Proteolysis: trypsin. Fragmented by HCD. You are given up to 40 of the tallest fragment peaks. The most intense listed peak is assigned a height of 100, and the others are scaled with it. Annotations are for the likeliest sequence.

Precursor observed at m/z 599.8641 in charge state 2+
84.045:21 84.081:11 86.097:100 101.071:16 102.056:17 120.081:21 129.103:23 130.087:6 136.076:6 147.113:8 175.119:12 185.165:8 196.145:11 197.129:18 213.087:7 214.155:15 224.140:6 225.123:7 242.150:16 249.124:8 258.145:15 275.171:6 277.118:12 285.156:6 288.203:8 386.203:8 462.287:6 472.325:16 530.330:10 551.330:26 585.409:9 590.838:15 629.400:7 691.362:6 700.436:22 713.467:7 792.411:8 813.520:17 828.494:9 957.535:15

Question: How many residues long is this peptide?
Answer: Length: 12 residues.

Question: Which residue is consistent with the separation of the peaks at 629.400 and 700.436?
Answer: The difference is 71.036, which corresponds to alanine (A), residue mass 71.037.

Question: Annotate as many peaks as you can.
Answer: 86.097 (L/I immonium), 129.103 (y1-H2O), 700.436 (y7), 84.045 (Q-NH3 immonium), 813.520 (y8), 101.071 (Q immonium), 258.145 (b3), 84.081 (K-NH3 immonium), 530.330 (y5), 147.113 (y1), 386.203 (b4), 629.400 (y6), 285.156 (internal AVN), 130.087 (y1-NH3)

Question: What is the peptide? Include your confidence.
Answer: SGLQIAVNGLVK
Confidence: firm, 99%

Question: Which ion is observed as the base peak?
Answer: m/z: 86.097 | Ion: L/I immonium | Description: the immonium ion of leucine or isoleucine